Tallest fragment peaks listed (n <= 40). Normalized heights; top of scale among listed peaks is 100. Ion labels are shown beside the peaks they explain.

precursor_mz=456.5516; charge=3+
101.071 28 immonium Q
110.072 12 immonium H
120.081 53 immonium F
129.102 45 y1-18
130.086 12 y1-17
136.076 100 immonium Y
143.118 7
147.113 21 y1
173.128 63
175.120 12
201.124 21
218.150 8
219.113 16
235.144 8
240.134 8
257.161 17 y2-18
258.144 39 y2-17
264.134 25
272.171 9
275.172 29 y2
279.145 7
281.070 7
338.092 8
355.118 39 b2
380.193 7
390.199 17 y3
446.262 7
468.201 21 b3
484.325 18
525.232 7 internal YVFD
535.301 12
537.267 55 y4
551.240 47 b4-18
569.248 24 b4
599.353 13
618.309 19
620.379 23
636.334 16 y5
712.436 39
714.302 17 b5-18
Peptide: C[Carbamidomethyl]H[Carbamidomethyl]LTYVFDQK
P(correct): 40%
Lower-ranked matches: [Carbamidomethyl]-C[Carbamidomethyl]HLTYVFDQK - 35%
Same sequence; the site is what is uncertain.

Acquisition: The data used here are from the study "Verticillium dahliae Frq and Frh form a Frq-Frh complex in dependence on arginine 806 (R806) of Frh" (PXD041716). The biological material was derived from Verticillium dahliae JR2. Protein cleavage by trypsin. Instrument: Q Exactive HF. Where isotope peaks gave a fragment's charge, it was converted to its singly charged m/z.